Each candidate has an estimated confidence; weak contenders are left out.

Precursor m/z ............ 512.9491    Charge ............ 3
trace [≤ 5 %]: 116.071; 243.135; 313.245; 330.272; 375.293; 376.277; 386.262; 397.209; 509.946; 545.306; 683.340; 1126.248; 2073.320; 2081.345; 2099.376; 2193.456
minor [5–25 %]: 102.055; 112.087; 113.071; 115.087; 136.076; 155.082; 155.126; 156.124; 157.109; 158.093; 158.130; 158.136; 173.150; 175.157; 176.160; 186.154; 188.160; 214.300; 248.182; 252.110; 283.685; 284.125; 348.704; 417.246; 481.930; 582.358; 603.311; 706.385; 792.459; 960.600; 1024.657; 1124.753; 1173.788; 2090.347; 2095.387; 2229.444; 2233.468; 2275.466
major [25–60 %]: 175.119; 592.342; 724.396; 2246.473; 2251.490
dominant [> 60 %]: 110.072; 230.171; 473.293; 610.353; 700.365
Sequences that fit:
- K[+229.1629]DHNIPGELER (confidence 0.95)
Molecular formula: C63[13C]4H110N19[15N]O21; Intensity explained: 65%; Backbone bonds with an ion: 7 of 10; Neutral mass: 1535.825 Da; Stretches of unproven order: K1-D2, G7-E8, L9-E10
Labelled peaks: imm. E 102.06 | imm. H 110.07 | imm. R-NH3 112.09 | PG internal 155.08 | y1-H2O 157.11 | y1-NH3 158.09 | y1 175.12 | tag ion 230.17 | EL internal 243.14 | HN internal 252.11 | PGE internal 284.13 | a1 330.27 | IPGE internal 397.21 | y3 417.25 | b2 473.29 | a3 582.36 | b3-H2O 592.34 | y5 603.31 | b3 610.35 | y6-NH3 683.34 | y6 700.37 | b4-H2O 706.39 | b4 724.40

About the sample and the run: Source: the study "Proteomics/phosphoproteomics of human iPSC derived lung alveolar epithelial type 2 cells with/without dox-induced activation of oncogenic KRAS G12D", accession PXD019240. The sample is from Homo sapiens. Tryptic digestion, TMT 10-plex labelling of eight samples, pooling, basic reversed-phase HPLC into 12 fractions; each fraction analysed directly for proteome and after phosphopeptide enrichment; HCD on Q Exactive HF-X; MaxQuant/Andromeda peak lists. Recorded for this sample: strain: iPSC line with NKX2-1 GFP and SFTPC tdTomato reporters; material: iPSC-derived alveolar epithelial type 2 cells; genotype: doxycycline-inducible KRAS G12D in AAVS1; extract: whole proteome; tmt mix: doxycycline vs vehicle. Proteolysis was carried out with trypsin. The mass spectrometer was Q Exactive HF-X. Charge deconvolution was applied to those fragments whose charge was readable.